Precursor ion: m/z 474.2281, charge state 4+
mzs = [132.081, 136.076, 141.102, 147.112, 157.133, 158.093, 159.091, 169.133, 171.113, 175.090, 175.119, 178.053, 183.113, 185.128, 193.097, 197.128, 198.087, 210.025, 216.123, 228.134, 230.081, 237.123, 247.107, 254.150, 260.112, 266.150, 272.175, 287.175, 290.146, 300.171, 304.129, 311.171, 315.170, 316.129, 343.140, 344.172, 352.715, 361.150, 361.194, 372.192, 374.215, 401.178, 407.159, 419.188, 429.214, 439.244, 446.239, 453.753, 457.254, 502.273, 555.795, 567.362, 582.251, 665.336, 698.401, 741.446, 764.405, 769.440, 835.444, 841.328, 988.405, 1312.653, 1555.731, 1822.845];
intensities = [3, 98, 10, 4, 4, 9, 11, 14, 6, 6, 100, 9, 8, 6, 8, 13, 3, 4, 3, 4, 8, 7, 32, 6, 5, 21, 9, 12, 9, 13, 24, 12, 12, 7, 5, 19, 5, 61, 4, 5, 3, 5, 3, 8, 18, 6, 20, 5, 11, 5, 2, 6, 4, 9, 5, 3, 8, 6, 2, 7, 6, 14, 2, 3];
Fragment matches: 175.119: y1 | 290.146: y2 | 419.188: y3 | 582.251: y4 | 841.328: y7 | 988.405: y8 | 1822.845: y15 | 769.440: b7 | 453.753: b8++ | 555.795: b10++ | 1312.653: b12 | 158.093: y1-NH3 | 401.178: y3-H2O | 175.090: a2 | 741.446: a7 | 407.159: internal FGSD | 136.076: Y immonium
Likeliest peptide: AMSRPIIHFGSDYEDR - 0.99
Mods: none | Mass error: -0.3 ppm | Matched intensity: 38% | Bonds covered: 9 of 15 | Protein: Major prion protein (PRNP, P04156) | Residues: 133-148 | Measured neutral mass: 1892.883 Da | Peptide ends: one end was not made by the enzyme | Order taken from the database: M2-I7, S11-D12

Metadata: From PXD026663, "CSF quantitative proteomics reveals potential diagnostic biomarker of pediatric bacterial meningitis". organism=Homo sapiens. CSF 50 ul, RapigestSF denaturation, DTT reduction, IAM alkylation, overnight trypsin digestion, desalting; nanoLC (EASY-nLC 1000) Q Exactive Plus, 120 min gradient, DDA HCD. Conditions of this sample: material: cerebrospinal fluid. Enzymatic digestion was performed using trypsin. Charge deconvolution was applied to those fragments whose charge was readable.